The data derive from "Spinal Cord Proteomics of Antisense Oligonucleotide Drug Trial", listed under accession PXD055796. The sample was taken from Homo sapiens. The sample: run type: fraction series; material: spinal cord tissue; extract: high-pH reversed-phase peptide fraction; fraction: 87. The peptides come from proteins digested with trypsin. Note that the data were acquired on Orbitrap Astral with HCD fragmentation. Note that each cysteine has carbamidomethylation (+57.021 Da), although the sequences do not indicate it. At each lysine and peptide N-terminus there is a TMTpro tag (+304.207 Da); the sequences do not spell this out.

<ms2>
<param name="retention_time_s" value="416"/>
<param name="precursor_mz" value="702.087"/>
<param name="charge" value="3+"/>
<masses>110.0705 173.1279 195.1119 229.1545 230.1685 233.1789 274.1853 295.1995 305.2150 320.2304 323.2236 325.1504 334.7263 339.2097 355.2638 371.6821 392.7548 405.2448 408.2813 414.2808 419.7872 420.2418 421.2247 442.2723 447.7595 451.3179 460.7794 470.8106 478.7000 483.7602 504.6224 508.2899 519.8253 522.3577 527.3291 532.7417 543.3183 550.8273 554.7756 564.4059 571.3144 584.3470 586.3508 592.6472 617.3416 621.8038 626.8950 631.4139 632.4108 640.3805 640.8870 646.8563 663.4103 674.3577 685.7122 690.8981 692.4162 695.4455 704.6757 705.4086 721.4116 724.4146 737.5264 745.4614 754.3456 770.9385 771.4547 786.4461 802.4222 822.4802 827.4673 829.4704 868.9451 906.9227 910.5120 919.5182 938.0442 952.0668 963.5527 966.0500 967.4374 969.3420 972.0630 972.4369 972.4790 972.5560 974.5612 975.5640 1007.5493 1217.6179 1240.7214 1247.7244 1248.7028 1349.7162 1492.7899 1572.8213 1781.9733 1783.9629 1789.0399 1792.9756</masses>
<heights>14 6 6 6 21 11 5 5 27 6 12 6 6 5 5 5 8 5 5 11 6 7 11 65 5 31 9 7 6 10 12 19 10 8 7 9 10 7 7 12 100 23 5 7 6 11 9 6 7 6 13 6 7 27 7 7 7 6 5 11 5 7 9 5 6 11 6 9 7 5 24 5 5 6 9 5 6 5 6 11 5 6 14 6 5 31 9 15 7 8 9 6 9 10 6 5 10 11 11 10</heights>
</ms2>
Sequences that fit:
1. KTEAELEMLK (confident)
Formula: C75[13C]21H165N15[15N]6O27S
Monoisotopic mass: 2103.2431 Da
Backbone bonds with an ion: 8 of 9
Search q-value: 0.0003
Order not shown by the fragments: E3-A4
Peak assignments: 305.2150 tag ion, 419.7872 b2(2+), 451.3179 y1, 460.7794 y5-17(2+), 519.8253 b4(2+), 564.4059 y2, 584.3470 b5(2+), 640.8870 b6(2+), 695.4455 y3, 705.4086 b7(2+), 737.5264 b1, 770.9385 b8(2+), 827.4673 b9(2+), 1248.7028 y8-18, 1349.7162 y9-18